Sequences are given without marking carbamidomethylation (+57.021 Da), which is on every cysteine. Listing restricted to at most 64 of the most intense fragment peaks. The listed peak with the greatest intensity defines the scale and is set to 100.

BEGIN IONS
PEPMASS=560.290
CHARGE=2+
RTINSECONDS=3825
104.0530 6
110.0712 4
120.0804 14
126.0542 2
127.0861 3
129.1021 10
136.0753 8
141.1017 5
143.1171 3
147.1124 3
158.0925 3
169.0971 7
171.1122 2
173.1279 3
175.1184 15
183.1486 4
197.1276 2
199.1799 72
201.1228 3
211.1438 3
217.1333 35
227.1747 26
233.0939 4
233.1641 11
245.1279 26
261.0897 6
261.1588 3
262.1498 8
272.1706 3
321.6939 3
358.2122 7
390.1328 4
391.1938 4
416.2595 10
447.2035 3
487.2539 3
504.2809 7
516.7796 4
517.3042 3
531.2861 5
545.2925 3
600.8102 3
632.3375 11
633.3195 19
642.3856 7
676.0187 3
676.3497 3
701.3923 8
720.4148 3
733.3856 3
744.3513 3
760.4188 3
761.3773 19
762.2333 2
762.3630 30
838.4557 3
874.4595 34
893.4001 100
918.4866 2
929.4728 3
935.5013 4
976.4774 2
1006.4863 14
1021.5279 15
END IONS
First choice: IIMEELESR, probability 0.99
Bond coverage: 8 of 8; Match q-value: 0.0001; Protein match: Conserved oligomeric Golgi complex subunit 3 (AXG93_4022s1100, A0A176VZ63); Residues: 239-247; Residues whose order the peaks leave open: none
Annotated peaks: [(175.1184, "y1"), (262.1498, "y2"), (391.1938, "y3"), (504.2809, "y4"), (633.3195, "y5"), (762.3630, "y6"), (893.4001, "y7"), (447.2035, "y7++"), (1006.4863, "y8"), (227.1747, "b2"), (358.2122, "b3"), (487.2539, "b4"), (158.0925, "y1-NH3"), (245.1279, "y2-NH3"), (744.3513, "y6-H2O"), (199.1799, "a2"), (233.0939, "internal ME-CO"), (261.0897, "internal ME"), (390.1328, "internal MEE"), (104.0530, "Imm-M")]

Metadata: Species of origin: Marchantia polymorpha. Sample details: run type: fraction series; material: thallus with rhizoids; pooled conditions: Tak-1, Tak-2, Mpfer-1, Mpmri-1; extract: strong cation exchange fractionation; fraction: SCX fraction 7. Peptides were produced with trypsin as the protease. How were the spectra acquired? On Q Exactive Plus, using HCD.